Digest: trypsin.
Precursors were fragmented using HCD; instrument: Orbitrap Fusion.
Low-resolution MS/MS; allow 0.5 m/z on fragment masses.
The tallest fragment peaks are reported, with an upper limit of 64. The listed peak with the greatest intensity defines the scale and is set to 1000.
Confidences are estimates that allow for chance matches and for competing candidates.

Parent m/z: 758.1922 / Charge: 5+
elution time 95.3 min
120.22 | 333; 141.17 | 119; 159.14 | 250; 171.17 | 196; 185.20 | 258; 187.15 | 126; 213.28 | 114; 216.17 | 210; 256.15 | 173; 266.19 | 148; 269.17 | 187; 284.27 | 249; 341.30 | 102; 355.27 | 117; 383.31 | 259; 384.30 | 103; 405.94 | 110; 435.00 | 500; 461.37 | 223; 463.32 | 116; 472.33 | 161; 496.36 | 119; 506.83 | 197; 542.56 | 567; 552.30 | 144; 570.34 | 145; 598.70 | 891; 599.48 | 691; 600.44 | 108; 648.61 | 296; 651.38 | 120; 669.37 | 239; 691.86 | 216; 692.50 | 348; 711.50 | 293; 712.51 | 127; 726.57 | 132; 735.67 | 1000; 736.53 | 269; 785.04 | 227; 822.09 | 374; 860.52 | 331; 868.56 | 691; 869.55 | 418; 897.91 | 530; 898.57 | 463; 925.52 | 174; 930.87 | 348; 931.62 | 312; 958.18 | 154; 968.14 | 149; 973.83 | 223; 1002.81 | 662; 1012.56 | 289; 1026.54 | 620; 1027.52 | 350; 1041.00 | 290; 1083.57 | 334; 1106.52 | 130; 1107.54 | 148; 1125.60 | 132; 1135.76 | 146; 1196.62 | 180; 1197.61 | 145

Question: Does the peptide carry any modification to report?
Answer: No, none.

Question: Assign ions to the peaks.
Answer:
| m/z | ion |
|---|---|
| 120.22 | immonium F |
| 141.17 | b2-H2O |
| 159.14 | b2 |
| 269.17 | b3-H2O |
| 405.94 | y7 2+ |
| 461.37 | y4 |
| 463.32 | y8 2+ |
| 506.83 | y9 2+ |
| 542.56 | y10 2+ |
| 552.30 | b6-H2O |
| 570.34 | b6 |
| 648.61 | y12 2+ |
| 651.38 | b7-H2O |
| 669.37 | b7 |
| 711.50 | y6 |
| 712.51 | y6 M+1 |
| 735.67 | y14 2+ |
| 785.04 | y15 2+ |
| 822.09 | y22 3+ |
| 860.52 | y23 3+ |
| 897.91 | y24 3+ |
| 925.52 | y8 |
| 930.87 | y25 3+ |
| 973.83 | y26 3+ |
| 1002.81 | y27 3+ |
| 1012.56 | y9 |
| 1083.57 | y10 |
| 1106.52 | y30 3+ |
| 1196.62 | y11 |
| 1197.61 | y11 M+1 |

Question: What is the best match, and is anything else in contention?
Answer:
1. ASQPSVVISQVIDMRDEEFSVSSVLASDVIHASRK | high, 99%

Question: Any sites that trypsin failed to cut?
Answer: 2 left uncut: after R15 and R34.

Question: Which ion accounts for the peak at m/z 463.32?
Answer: The signal at m/z 463.32 is annotated y8 2+: the last 8 residues (DVIHASRK), charge 2+.

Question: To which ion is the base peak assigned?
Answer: Assignment for m/z 735.67: y14 2+, i.e. the last 14 residues (SSVLASDVIHASRK), charge 2+.